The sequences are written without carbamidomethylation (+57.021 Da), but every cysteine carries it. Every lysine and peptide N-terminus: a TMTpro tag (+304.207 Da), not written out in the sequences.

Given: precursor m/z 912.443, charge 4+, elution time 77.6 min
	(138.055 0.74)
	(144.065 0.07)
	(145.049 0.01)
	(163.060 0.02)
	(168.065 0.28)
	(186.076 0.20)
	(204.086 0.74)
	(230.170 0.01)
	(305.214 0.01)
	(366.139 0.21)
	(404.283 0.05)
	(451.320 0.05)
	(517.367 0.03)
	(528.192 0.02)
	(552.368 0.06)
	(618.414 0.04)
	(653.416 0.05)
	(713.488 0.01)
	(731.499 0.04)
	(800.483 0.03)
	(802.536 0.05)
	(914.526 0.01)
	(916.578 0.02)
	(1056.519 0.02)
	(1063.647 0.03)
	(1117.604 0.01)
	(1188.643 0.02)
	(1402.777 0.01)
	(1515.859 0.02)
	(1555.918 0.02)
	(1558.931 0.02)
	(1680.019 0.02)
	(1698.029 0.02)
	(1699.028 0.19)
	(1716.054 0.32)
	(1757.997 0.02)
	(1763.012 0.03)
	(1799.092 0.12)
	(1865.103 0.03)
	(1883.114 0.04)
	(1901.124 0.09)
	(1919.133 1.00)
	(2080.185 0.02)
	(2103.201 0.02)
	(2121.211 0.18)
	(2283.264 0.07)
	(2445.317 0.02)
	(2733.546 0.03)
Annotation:
138.055  oxonium HexNAc fragment
144.065  oxonium HexNAc fragment
168.065  oxonium HexNAc-2H2O
186.076  oxonium HexNAc-H2O
204.086  oxonium HexNAc
305.214  intact tag
366.139  oxonium HexHexNAc
404.283  b(1)
451.320  y(1)
517.367  b(2)
528.192  oxonium Hex2HexNAc
552.368  y(2)
618.414  b(3)
653.416  y(3)
713.488  b(4)-18
731.499  b(4)
800.483  y(4)
802.536  b(5)
914.526  y(5)
916.578  b(6)
1063.647  b(7)
1716.054  Y0
1919.133  Y1
Top candidate: VLTLANFTTK plus an N-glycan near 1931 Da; its composition is open (high, 90%)

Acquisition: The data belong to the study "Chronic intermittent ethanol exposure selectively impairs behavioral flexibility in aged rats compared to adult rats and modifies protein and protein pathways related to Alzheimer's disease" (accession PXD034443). This one is from Rattus norvegicus. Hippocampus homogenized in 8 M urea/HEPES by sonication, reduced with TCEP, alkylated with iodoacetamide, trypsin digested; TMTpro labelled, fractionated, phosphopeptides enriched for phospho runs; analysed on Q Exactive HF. Sample details: material: hippocampus; time: young adult (8 weeks old at start); tmt mix: ethanol gavage and water gavage rats; fraction: 19. Proteins were proteolysed with trypsin. Measurements were performed with Q Exactive HF as the instrument.